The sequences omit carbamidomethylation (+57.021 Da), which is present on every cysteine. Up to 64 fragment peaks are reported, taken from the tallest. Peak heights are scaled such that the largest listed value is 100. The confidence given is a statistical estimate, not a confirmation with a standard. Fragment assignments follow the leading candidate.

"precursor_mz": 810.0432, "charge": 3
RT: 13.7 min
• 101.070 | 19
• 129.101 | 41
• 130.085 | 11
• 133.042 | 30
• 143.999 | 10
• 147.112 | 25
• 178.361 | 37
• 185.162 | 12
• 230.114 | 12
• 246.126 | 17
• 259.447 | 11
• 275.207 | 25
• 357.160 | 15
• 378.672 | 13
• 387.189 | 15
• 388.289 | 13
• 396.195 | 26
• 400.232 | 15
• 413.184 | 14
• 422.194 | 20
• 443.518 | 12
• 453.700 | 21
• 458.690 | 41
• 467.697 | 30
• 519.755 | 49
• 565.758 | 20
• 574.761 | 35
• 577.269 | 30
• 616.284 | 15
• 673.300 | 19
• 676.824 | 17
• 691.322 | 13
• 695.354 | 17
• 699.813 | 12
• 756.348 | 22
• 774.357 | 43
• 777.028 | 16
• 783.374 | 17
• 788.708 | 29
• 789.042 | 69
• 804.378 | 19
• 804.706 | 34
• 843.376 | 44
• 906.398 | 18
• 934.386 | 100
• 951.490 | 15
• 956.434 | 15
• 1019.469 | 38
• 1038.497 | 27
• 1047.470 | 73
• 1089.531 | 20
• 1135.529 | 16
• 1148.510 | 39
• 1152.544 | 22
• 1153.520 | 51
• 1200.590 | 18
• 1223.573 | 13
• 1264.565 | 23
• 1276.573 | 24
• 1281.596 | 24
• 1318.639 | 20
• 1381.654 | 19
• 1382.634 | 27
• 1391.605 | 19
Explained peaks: Imm-Q at 101.070; y1-H2O at 129.101; y1-NH3 at 130.085; a1 at 133.042; y1 at 147.112; internal-TQ at 230.114; a2 at 246.126; y2 at 275.207; b7-H2O 2+ at 378.672; y3 at 388.289; b8-H2O 2+ at 458.690; b8 2+ at 467.697; y8 2+ at 519.755; b10-H2O 2+ at 565.758; b10 2+ at 574.761; b5 at 616.284; b6 at 673.300; y11 2+ at 691.322; y5 at 695.354; b7-H2O at 756.348; b7 at 774.357; parent-CH4SO 3+ at 788.708; parent-CH4SO 3+ 13C at 789.042; parent-NH3 3+ at 804.378; parent-NH3 3+ 13C at 804.706; b8 at 934.386; a9 at 1019.469; y8 at 1038.497; b9 at 1047.470; y9-NH3 at 1135.529; b10 at 1148.510; y9 at 1152.544; b11 at 1276.573; y11 at 1381.654
Likeliest peptide: CLRGEGTCITQNSQQCM[Oxidation]LKK
P(correct): 99%
Not ruled out: none
Chemical formula: C95H166N32O34S4
Precursor mass error: -2.0 ppm
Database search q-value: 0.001
Protein's organism: Homo sapiens

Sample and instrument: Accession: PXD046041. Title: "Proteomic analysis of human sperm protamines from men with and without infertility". The sample analysed here came from Homo sapiens. Experimental condition: material: sperm; extract: acid-extracted protamines, gel bands of protamine 1 and 2. The proteins had been digested by trypsin. The mass spectrometer used for acquisition was Orbitrap Fusion Lumos.